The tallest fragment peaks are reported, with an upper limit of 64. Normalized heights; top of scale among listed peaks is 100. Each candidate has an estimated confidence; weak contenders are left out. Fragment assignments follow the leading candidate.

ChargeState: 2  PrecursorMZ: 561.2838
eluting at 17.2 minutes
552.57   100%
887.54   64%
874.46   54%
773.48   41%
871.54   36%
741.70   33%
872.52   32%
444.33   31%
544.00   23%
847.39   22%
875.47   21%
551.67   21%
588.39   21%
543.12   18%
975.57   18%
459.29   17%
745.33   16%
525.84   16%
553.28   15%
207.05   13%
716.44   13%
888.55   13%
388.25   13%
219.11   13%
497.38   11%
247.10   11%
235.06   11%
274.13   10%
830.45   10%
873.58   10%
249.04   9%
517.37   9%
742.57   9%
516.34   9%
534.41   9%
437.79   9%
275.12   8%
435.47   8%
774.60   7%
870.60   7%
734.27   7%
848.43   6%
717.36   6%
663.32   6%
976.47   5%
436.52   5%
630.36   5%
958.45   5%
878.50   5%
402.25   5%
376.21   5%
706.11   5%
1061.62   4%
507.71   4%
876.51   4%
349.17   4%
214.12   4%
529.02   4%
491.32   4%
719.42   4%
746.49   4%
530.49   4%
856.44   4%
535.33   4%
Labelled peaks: y4 at 459.29; y5 at 588.39; y6 at 716.44; y7 at 773.48; y8 at 887.54; y8++ at 444.33; y9++ at 525.84; b2 at 235.06; b3 at 349.17; b5 at 534.41; b6 at 663.32; b7 at 734.27; b8 at 847.39; b9 at 975.57; b5-H2O at 516.34; b8-NH3 at 830.45; b9-NH3 at 958.45; a2 at 207.05; y3 or b4-H2O at 388.25; p-H2O++ at 552.57; b5 iso1 at 535.33; y7 iso1 at 774.60; b8 iso1 at 848.43; y8 iso1 at 888.55; b9 iso1 at 976.47
Assignment: AYNGQEALQK
ID confidence: near certain
Mods: none | Monoisotopic mass: 1120.5513 Da | Matched intensity: 50% | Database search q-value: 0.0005 | Observed mass: 1120.553 Da

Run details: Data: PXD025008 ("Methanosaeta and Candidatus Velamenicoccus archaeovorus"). Recorded for this sample: run type: fraction series; organism: Methanosaeta and Candidatus Velamenicoccus archaeovorus (enrichment culture); material: cells; medium: methanogenic medium with limonene as carbon source; fraction: gel slice 10. Protein digestion was performed with trypsin. Acquisition details: instrument LTQ Orbitrap Velos, fragmentation CID. MS2 resolution: low (0.5 m/z tolerance).